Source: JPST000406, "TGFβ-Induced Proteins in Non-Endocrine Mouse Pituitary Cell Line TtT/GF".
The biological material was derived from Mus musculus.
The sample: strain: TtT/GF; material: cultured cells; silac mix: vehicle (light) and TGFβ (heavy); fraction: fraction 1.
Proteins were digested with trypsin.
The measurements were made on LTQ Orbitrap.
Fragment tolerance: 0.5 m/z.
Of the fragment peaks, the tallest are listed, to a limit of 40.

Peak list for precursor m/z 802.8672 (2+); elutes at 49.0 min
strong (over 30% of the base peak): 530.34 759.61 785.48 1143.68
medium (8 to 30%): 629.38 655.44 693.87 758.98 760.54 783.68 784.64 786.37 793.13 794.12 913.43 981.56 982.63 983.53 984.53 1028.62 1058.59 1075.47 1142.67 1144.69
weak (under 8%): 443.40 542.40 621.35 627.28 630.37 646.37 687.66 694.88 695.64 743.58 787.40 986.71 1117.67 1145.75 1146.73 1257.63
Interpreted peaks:
* 443.40 = y3
* 530.34 = y4
* 629.38 = y5
* 630.37 = y5 isotope
* 693.87 = y12^2+
* 743.58 = y6
* 913.43 = y8
* 1028.62 = y9
* 1058.59 = b10-17
* 1075.47 = b10
* 1143.68 = y10
* 1144.69 = y10 isotope
Match: FADQDDIGNVSFDR[+6.0201]
Certainty: 0.99
Modified residues: a heavy SILAC label on R14 | Chemical formula: C62[13C]6H99N19O26 | Calculated monoisotopic mass: 1603.7210 Da | Error: -0.7 ppm | Species: Mus musculus | Neutral mass: 1603.720 Da